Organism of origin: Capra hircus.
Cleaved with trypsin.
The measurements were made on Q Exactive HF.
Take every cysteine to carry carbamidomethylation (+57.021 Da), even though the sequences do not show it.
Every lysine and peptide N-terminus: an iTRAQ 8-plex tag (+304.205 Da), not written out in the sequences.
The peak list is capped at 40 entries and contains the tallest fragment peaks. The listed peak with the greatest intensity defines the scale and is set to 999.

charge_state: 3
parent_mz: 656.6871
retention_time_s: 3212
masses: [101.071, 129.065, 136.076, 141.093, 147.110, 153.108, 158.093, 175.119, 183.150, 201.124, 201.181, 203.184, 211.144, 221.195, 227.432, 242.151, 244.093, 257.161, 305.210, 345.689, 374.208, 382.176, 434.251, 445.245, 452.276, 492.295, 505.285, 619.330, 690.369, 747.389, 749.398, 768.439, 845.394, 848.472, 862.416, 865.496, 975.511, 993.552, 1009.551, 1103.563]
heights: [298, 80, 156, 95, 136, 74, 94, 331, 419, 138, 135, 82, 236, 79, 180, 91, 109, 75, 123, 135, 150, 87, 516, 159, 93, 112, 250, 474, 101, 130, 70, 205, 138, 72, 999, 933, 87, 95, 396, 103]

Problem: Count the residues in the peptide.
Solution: The peptide has 15 residues.

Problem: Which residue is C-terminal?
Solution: That is arginine (R).

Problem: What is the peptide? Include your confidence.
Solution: {"EANAGDLQPLYAFVR": "secure, 99%"}

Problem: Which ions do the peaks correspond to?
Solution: {"175.119": "y1", "492.295": "y4", "768.439": "y6", "865.496": "y7", "993.552": "y8", "434.251": "b1", "505.285": "b2", "619.330": "b3", "690.369": "b4", "747.389": "b5", "862.416": "b6", "975.511": "b7", "1103.563": "b8", "158.093": "y1-NH3", "257.161": "y2-NH3", "848.472": "y7-NH3", "845.394": "b6-NH3", "129.065": "internal AG", "183.150": "internal PL-CO", "211.144": "internal PL", "242.151": "internal LQ", "244.093": "internal AGD", "374.208": "internal PLY", "382.176": "internal YAF", "445.245": "internal PLYA", "101.071": "imm. Q", "136.076": "imm. Y", "305.210": "cleaved tag"}